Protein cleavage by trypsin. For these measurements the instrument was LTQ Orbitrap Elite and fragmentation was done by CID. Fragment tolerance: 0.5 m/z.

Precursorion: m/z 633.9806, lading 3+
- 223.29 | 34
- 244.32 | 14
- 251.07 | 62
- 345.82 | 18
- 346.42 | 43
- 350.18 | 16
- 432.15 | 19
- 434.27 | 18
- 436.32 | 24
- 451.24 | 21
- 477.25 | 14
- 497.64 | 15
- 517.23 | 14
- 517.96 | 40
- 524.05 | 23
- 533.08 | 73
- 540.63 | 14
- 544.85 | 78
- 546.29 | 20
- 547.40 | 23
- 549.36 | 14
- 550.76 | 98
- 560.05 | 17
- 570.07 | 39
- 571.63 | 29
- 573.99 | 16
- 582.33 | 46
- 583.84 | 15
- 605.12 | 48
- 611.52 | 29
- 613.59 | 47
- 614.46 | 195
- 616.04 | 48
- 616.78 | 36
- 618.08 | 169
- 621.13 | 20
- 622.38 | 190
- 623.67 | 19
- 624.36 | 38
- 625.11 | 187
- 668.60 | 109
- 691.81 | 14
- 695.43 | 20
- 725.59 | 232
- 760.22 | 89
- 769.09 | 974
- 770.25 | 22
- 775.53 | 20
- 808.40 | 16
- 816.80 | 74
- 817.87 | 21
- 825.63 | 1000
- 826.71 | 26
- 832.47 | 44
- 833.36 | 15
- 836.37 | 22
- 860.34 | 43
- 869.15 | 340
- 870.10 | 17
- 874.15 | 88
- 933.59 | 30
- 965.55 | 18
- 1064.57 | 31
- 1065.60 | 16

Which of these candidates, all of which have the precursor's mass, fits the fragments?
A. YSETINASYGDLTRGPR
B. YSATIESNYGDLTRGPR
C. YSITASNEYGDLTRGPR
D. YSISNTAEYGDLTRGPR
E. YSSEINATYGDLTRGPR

YSISNTAEYGDLTRGPR, choice D. The counts of b and y ions that match are 6 for A, 7 for B, 9 for C, 12 for D and 6 for E.

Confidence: confident, 99%
Peak assignments:
mz,ion
251.07,b2
436.32,y8++
451.24,b4
517.96,y9++
550.76,y15+++
582.33,y10++
618.08,y11++
668.60,y12++
725.59,y13++
760.22,y14-H2O++ or y14-NH3++
769.09,y14++
825.63,y15++
869.15,y16++